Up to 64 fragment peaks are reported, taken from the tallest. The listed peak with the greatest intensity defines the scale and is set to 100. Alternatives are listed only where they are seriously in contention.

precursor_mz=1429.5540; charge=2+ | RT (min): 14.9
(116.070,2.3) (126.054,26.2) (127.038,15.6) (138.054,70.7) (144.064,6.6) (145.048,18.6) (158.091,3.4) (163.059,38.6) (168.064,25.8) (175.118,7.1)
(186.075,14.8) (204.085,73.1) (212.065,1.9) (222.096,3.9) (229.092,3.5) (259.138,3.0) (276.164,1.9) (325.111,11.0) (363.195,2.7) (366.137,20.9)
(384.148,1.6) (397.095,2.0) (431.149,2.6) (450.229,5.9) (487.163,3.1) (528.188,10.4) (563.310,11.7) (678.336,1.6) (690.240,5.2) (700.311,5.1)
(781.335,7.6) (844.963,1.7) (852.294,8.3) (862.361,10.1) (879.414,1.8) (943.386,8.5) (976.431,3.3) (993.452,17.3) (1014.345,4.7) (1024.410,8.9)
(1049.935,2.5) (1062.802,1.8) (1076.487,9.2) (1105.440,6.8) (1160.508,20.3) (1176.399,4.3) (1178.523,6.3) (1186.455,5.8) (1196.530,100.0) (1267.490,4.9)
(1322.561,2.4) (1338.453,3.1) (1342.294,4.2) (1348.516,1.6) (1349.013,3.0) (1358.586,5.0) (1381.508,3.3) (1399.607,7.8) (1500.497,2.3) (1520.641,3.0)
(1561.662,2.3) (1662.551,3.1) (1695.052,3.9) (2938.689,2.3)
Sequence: N(+1864.63)NSDISSTR [0.90]
Modified residues: an N-glycan of composition HexNAc2Hex9 on N1
Theoretical neutral mass: 2857.0865 Da
Explained intensity: 63%
Taxon: Homo sapiens
Neutral mass: 2857.093 Da
Annotated peaks:
HexNAc fragment	138.05
HexNAc fragment	144.06
y1-NH3	158.09
HexNAc-2H2O	168.06
y1	175.12
HexNAc-H2O	186.08
HexNAc	204.09
b2-NH3	212.07
b2	229.09
y2-NH3	259.14
y2	276.16
y3	363.20
HexHexNAc	366.14
b4	431.15
y4	450.23
Hex2HexNAc	528.19
y5	563.31
y6	678.34
Y2++	700.31
Y3++	781.34
Y4++	862.36
y8	879.41
Y5++	943.39
Y0	993.45
Y1	1196.53
Y2	1399.61
Y3	1561.66

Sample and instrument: Sample species: Homo sapiens. Sample details: material: B cell receptor immunoglobulin (gel band); isotype: IgM. Digestion was done with trypsin. Instrument | Orbitrap Exploris 480.